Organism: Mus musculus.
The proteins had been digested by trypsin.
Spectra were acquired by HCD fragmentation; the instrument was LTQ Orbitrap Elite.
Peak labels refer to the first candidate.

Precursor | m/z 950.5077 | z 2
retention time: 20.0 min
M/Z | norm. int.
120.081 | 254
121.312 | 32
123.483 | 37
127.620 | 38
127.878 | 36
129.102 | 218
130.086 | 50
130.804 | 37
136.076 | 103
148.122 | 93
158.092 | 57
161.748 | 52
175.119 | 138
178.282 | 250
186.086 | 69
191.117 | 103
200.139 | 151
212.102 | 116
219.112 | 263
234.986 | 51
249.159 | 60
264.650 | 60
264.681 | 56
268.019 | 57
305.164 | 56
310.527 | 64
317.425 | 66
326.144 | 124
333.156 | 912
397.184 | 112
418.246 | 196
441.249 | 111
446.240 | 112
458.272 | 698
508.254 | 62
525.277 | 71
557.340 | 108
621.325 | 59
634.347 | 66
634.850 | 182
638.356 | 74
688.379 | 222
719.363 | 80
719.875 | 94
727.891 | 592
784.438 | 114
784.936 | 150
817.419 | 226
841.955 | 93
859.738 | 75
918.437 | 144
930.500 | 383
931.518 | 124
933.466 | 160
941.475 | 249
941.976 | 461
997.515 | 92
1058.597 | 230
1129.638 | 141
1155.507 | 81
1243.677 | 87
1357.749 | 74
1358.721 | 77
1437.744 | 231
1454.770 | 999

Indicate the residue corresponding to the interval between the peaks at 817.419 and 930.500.
Taking the difference yields 113.081, in agreement with leucine or isoleucine (L/I), residue mass 113.084.

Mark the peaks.
y13 1454.770
b3 333.156
y4 458.272
y13²⁺ 727.891
y8 930.500
b2 219.112
imm(F) 120.081
y13-NH3 1437.744
y9 1058.597
y7 817.419
y6 688.379
a4 418.246
internal AK 200.139
y14²⁺ iso1 784.936
y10 1129.638
y1 175.119
internal PNN 326.144
internal PN 212.102
y14²⁺ 784.438
b4 446.240
internal PNNA 397.184
y4-NH3 441.249
y5 557.340
a2 191.117
y11 1243.677
internal PNNAKL 638.356
b5-H2O 525.277
internal AN 186.086
y1-NH3 158.092
a3 305.164

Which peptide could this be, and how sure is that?
1. FANLPNNAKLEMVPVSR, almost certain

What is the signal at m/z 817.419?
m/z 817.419, ion y7, the last 7 residues (EMVPVSR), charge 1+.

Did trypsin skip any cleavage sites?
The sequence shows 1: after K9.